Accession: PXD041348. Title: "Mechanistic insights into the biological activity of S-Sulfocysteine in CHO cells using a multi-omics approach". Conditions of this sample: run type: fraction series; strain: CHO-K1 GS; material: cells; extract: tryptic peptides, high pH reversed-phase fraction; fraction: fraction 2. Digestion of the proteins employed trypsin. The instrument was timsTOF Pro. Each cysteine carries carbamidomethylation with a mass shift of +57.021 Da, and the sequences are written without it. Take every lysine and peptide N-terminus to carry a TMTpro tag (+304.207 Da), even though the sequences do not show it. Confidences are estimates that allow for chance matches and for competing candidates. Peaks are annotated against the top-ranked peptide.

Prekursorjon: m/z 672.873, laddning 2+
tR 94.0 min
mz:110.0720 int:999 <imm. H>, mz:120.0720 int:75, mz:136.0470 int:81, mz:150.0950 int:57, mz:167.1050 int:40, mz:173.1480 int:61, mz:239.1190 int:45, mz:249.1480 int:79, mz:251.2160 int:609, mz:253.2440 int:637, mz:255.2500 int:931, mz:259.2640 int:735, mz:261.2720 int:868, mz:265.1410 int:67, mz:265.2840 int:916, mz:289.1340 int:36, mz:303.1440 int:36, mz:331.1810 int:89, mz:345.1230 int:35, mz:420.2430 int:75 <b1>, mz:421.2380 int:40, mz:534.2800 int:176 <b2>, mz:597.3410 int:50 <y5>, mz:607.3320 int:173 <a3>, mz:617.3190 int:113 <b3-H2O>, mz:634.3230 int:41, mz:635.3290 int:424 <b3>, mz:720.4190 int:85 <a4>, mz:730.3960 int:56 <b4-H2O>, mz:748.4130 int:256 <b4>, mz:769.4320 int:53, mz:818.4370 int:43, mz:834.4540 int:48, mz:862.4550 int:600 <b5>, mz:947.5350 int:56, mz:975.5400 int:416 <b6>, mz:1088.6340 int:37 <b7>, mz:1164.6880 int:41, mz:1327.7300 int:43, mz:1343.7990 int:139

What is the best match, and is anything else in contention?
DNTINLIHT
Estimated confidence: 99%

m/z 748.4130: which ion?
mz=748.4130; ion=b4; description=the first 4 residues (DNTI), charge 1+